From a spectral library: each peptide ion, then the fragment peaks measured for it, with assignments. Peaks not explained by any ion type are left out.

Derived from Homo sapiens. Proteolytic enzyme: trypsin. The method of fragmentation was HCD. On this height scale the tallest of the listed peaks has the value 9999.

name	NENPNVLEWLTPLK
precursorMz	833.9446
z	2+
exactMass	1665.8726
- 102.055 ... 1182 <E immonium>
- 129.102 ... 2151 <y1-H2O>
- 130.086 ... 1061 <y1-NH3>
- 147.113 ... 2364 <y1>
- 159.092 ... 589 <W immonium>
- 183.149 ... 1340 <internal-PL-CO>
- 184.108 ... 435 <internal-NP-CO>
- 185.165 ... 607 <internal-VL-CO>
- 187.144 ... 674 <internal-LT-CO>
- 197.129 ... 662 <internal-LT-H2O>
- 211.144 ... 1168 <internal-PL>
- 212.103 ... 2741 <internal-NP>
- 213.160 ... 505 <internal-VL>
- 215.139 ... 993 <internal-LT>
- 216.098 ... 3132 <a2>
- 225.124 ... 387 <internal-LE-H2O>
- 226.082 ... 2834 <b2-H2O>
- 227.066 ... 1824 <b2-NH3>
- 243.134 ... 653 <internal-LE>
- 244.093 ... 9999 <b2>
- 260.197 ... 933 <y2>
- 311.171 ... 2043 <internal-PNV>
- 341.109 ... 1442 <b3-NH3>
- 357.250 ... 6132 <y3>
- 358.135 ... 2829 <b3>
- 424.257 ... 526 <internal-PNVL>
- 429.212 ... 511 <internal-LEW>
- 458.298 ... 3210 <y4>
- 552.206 ... 512 <b5-NH3>
- 553.297 ... 832 <internal-PNVLE>
- 571.382 ... 882 <y5>
- 655.382 ... 1514 <y11^2+>
- 668.296 ... 748 <b6>
- 712.396 ... 559 <y12^2+>
- 757.462 ... 1692 <y6>
- 886.505 ... 2168 <y7>
- 999.590 ... 4226 <y8>
- 1098.665 ... 1326 <y9>
- 1212.709 ... 893 <y10>
- 1309.753 ... 6118 <y11>
- 1423.792 ... 1099 <y12>
Estimated confidence: very strong, 99%

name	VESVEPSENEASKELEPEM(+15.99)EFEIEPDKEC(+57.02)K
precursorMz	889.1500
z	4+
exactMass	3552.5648
- 120.081 ... 407 <F immonium>
- 129.102 ... 9999 <y1-H2O>
- 147.113 ... 505 <y1>
- 201.124 ... 2160 <a2>
- 229.119 ... 2478 <b2>
- 298.140 ... 1383 <b3-H2O>
- 307.145 ... 690 <y2>
- 316.150 ... 1440 <b3>
- 397.209 ... 471 <b4-H2O>
- 436.187 ... 339 <y3>
- 564.280 ... 572 <y4>
- 776.362 ... 2015 <y6>
- 866.893 ... 473 <y14-CH4SO^2+>
- 887.396 ... 334 <y7-H2O>
- 898.892 ... 821 <y14^2+>
- 905.406 ... 693 <y7>
- 1004.112 ... 736 <y25^3+>
- 1018.491 ... 517 <y8>
- 1109.166 ... 442 <y28^3+>
- 1147.530 ... 554 <y9>
- 1294.599 ... 683 <y10>
- 1405.644 ... 311 <y11-H2O>
- 1423.643 ... 449 <y11>
- 1505.677 ... 344 <y25^2+>
Estimated confidence: very strong, 99%

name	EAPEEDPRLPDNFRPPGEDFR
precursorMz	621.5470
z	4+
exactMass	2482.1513
- 112.087 ... 231 <R-NH3 immonium>
- 120.081 ... 840 <F immonium>
- 158.093 ... 282 <y1-NH3>
- 173.092 ... 1544 <a2>
- 175.119 ... 894 <y1>
- 183.077 ... 375 <b2-H2O>
- 201.087 ... 483 <b2>
- 305.161 ... 198 <y2-NH3>
- 322.188 ... 5292 <y2>
- 356.145 ... 577 <internal-PEE>
- 409.196 ... 276 <y7^2+>
- 471.172 ... 2336 <internal-PEED>
- 496.204 ... 384 <internal-PPGED>
- 579.327 ... 713 <internal-PRLPD>
- 604.977 ... 6288 <y15^3+>
- 605.311 ... 9999 <y15^3+ 13C>
- 617.802 ... 1087 <y10^2+>
- 686.332 ... 333 <y17^3+>
- 686.670 ... 565 <y17^3+ 13C>
- 723.844 ... 389 <y12^2+>
- 724.345 ... 453 <y12^2+ 13C>
- 729.347 ... 697 <y18^3+>
- 729.682 ... 1111 <y18^3+ 13C>
- 761.698 ... 749 <y19^3+>
- 762.033 ... 1814 <y19^3+ 13C>
- 780.387 ... 180 <y13^2+>
- 817.385 ... 558 <y7>
- 898.452 ... 177 <y15-NH3^2+>
- 898.953 ... 226 <y15-NH3^2+ 13C>
Estimated confidence: very strong, 99%